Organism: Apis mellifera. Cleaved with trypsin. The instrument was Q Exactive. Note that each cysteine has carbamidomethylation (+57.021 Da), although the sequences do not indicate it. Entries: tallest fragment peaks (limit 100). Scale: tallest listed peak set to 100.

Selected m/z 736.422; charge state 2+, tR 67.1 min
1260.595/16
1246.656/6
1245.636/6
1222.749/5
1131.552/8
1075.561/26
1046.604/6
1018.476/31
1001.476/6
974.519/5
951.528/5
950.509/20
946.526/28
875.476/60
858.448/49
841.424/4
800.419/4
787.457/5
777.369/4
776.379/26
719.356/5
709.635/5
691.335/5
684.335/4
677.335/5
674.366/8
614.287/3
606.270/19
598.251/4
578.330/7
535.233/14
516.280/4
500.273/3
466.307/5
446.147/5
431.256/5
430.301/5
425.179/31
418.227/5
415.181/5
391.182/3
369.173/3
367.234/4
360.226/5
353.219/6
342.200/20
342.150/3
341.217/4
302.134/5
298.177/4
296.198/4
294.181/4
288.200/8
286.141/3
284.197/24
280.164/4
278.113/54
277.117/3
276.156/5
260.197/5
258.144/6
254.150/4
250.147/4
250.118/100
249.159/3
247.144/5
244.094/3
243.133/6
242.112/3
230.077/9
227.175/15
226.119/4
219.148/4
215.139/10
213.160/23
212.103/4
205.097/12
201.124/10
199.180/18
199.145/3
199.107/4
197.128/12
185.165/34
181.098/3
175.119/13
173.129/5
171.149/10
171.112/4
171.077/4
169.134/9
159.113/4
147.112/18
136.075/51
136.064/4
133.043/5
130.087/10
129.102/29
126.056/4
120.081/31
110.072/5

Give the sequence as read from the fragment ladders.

The uncharged mass of the precursor at m/z 736.422 (2+) is 1470.829 Da.

y ladder, read from the C-terminal end, beginning with water plus a proton (19.018):
y1 147.112: +128.094 = K
y2 276.156: +129.044 = E
y3 391.182: +115.026 = D
y5 535.233: +144.051 = a gap (could be G + S, in either order)
y6 606.270: +71.037 = A
y7 719.356: +113.086 = L/I
y8 776.379: +57.023 = G
y10 974.519: +198.140 = a gap consistent with V + V
y11 1075.561: +101.042 = T
Taking the last y ion from MH+ leaves 396.28 = an unread stretch

Beginning at a proton (1.007), read the b ions from the N-terminus:
b2 227.175: +226.168 = a gap consistent with L/I + L/I
b3 284.197: +57.022 = G

The complement of y 1075.561 lies 113.09 from b 284.197: L/I

Together the steps give [226.168]GLT[198.140]GLA[144.051]DEK, with each open stretch written as its mass. L stands for leucine or isoleucine, which have the same mass.

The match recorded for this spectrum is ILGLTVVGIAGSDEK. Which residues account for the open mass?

The gap of 226.168 is IL, calculated 226.168.
The gap of 198.140 is VV, calculated 198.137.
The gap of 144.051 is GS, calculated 144.053.
Whole peptide: calculated 1470.829 Da, measured 1470.829.

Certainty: confident, 99%
Ions assigned: 129.102 y1-H2O, 130.087 y1-NH3, 147.112 y1, 199.180 a2, 227.175 b2, 258.144 y2-H2O, 276.156 y2, 284.197 b3, 391.182 y3, 535.233 y5, 606.270 y6, 719.356 y7, 776.379 y8, 974.519 y10, 1075.561 y11
Probably co-isolated: VIEICPWSAELR, 2+, precursor 736.88. Ions: 175.119 y1, 213.160 b2, 288.200 y2, 342.200 b3, 858.448 y7, 1018.476 y8, 1260.595 y10